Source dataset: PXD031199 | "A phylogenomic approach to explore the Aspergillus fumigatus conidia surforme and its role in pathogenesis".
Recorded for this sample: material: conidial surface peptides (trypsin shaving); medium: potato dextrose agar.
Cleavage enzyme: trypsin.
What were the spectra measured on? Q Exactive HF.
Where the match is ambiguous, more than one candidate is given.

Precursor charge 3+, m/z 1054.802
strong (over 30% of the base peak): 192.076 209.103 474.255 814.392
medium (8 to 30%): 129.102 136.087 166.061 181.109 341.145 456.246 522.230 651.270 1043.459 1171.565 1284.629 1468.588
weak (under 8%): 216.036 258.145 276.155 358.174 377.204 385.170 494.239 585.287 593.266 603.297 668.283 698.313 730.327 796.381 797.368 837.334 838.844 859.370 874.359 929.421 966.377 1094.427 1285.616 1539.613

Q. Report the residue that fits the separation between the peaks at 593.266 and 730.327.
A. Measured gap 137.061 versus residue mass 137.059: a match to histidine (H).

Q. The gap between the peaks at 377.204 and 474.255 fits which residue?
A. Gap of 97.051 observed, consistent with residue mass 97.053 for proline (P).

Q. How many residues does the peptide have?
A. The peptide has 29 residues.

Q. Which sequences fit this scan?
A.
1) AHPSEAHEGEEQTSADAMIKNDPNEPTEK 99%

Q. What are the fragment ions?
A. 209.103 b2, 814.392 y7, 474.255 y4, 181.109 a2, 129.102 y1-18, 1043.459 y9, 1171.565 y10, 651.270 int(PSEAHE), 522.230 b5, 456.246 y4-18, 341.145 int(PNE), 1284.629 y11, 929.421 y8, 385.170 int(PSEA), 258.145 y2-18, 276.155 y2, 494.239 a5, 377.204 y3, 585.287 y5-18, 603.297 y5, 859.370 b8, 797.368 y7-17, 838.844 b16(2+), 874.359 b17(2+), 593.266 b6, 668.283 int(PNEPTE), 796.381 y7-18, 730.327 b7, 358.174 int(KND)

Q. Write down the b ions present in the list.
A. b2, b5, b6, b7, b8, b16 and b17.

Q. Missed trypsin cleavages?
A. 1 missed, following K20.